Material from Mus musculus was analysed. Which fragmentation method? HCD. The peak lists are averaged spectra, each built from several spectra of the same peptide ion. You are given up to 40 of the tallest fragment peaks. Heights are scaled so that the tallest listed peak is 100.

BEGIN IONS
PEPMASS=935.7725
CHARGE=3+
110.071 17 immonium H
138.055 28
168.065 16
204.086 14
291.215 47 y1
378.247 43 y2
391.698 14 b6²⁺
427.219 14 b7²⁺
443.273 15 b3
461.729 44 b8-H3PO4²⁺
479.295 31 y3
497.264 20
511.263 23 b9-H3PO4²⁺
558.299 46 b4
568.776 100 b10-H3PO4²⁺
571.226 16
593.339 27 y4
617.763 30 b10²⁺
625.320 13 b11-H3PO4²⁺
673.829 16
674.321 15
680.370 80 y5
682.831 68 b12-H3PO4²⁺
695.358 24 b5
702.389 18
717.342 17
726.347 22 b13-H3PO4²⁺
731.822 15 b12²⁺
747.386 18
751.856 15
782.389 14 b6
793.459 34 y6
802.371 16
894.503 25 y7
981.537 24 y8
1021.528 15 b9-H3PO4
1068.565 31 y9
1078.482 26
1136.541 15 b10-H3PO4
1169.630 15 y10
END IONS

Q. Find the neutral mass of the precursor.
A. Neutral mass: 2804.296 Da; formula: (m/z − 1.00728) × 3.

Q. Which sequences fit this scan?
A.
1. [iTRAQ4plex]-GLQDHSAS[Phospho]VDLDSSTSSTLSNTSK[iTRAQ4plex] - confident

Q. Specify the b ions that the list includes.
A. b3, b4, b5, b6, b7, b10 and b12.